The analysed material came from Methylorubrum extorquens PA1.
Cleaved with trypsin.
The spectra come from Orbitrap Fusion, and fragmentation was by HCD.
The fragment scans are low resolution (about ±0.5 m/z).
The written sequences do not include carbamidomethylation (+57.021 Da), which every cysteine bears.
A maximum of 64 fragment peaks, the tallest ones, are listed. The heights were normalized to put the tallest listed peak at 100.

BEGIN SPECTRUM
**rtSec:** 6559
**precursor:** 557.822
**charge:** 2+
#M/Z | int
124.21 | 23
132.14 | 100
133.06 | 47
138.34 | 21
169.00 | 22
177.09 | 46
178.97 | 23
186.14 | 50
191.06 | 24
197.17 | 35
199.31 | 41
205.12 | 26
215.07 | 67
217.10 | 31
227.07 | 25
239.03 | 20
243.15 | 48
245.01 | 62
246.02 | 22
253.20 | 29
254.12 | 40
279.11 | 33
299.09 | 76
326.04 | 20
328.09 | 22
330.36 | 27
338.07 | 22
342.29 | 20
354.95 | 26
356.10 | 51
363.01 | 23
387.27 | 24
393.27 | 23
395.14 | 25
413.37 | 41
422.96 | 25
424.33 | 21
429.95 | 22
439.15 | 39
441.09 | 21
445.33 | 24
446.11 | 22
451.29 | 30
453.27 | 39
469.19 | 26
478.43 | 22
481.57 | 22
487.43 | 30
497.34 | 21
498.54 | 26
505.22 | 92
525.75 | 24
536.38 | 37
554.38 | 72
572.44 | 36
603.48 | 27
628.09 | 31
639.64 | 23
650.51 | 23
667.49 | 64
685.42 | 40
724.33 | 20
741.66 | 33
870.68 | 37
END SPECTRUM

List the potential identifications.
1) ELLDTIGQLL: near certain

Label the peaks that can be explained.
y1 132.14, a2 215.07, b2 243.15, y2 245.01, a3 328.09, b3 356.10, b4-18 453.27, b5 572.44, b6 685.42, b7-18 724.33, b8 870.68

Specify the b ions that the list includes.
b2, b3, b5, b6 and b8.

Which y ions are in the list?
y1 and y2.